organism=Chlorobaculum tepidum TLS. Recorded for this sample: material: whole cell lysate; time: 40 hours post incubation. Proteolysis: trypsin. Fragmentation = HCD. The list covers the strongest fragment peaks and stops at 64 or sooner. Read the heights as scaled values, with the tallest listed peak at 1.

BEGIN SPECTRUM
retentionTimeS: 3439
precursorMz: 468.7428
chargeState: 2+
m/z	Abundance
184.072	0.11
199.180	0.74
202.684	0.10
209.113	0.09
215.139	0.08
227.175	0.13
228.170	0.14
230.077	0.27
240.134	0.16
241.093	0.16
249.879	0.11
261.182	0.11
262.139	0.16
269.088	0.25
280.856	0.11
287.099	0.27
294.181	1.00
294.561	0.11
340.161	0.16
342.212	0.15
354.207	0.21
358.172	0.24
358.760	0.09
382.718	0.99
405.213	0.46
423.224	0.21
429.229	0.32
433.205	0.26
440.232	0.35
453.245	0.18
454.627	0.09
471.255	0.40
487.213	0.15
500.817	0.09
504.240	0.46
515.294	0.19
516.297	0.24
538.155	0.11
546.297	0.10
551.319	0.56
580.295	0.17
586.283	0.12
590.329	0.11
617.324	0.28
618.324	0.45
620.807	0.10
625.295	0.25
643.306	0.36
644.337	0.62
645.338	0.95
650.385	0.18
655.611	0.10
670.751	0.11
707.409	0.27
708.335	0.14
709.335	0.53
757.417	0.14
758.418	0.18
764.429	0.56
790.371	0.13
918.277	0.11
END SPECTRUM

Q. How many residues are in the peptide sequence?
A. The peptide has 9 residues.

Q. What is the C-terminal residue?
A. It is lysine (K).

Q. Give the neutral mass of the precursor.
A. The expression (m/z − 1.00728) × 2 evaluates to 935.471 Da.

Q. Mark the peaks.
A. b3 at 230.077 | b4-18 at 269.088 | b4 at 287.099 | y2 at 294.181 | GGVK internal at 342.212 | y6^2+ at 354.207 | y7^2+ at 382.718 | y3-18 at 405.213 | y3 at 423.224 | y8^2+ at 440.232 | y4 at 551.319 | b7-18 at 625.295 | b7 at 643.306 | y5 at 650.385 | y6 at 707.409 | y7 at 764.429 | b8 at 790.371

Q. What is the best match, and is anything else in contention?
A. GDGGVKEFK (very strong, 99%)

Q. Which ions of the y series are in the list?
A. y2, y3, y4, y5, y6, y7 and y8.

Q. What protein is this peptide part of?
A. Sulfur oxidation protein SoxB (soxB, Q8KDM5), residues 381 to 389.